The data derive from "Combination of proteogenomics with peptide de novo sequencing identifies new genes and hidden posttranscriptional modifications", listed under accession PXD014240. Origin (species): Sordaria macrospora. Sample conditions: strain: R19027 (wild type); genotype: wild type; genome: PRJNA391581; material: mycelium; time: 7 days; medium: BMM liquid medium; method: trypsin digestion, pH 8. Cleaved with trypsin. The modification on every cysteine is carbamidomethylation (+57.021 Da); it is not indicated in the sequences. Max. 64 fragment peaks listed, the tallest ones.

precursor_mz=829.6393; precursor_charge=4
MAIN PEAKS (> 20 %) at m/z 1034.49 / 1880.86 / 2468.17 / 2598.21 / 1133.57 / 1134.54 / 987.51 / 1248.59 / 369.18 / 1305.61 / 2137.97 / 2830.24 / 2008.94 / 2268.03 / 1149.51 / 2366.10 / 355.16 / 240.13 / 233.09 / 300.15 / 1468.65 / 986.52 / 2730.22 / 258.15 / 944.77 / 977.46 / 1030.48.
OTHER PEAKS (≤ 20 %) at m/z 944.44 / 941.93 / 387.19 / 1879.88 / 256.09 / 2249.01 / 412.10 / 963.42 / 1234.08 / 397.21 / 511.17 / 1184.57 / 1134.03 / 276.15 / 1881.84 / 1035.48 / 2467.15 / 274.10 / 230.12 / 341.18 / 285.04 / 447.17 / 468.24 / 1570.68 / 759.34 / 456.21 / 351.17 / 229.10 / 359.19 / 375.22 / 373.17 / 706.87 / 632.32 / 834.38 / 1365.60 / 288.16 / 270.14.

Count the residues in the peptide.
Peptide length = 30 residues.

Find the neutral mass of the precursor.
It comes to 3314.528 Da, via (m/z − 1.00728) × 4.

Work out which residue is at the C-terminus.
Lysine (K).

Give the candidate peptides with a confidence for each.
#1 IDASVTMMTVEEKPDVTYGDVGGCKEQVEK [near certain]

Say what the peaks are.
internal TM (233.09), internal DAS-18 (256.09), y2-18 (258.15), internal SVT-18 (270.14), internal DAS (274.10), y2 (276.15), internal SVT (288.16), b3 (300.15), internal KPD (341.18), a4 (359.19), b4-18 (369.18), internal DASV (373.17), y3 (375.22), b4 (387.19), b5-18 (468.24), y5 (632.32), y8 (977.46), y9 (1034.49), y10 (1133.57), y20^2+ (1134.03), y22^2+ (1234.08), y11 (1248.59), y12 (1305.61), y13 (1468.65), y17 (1880.86), y18 (2008.94), y19 (2137.97), y20-18 (2249.01), y21 (2366.10), y22 (2467.15), y23 (2598.21), y25 (2830.24)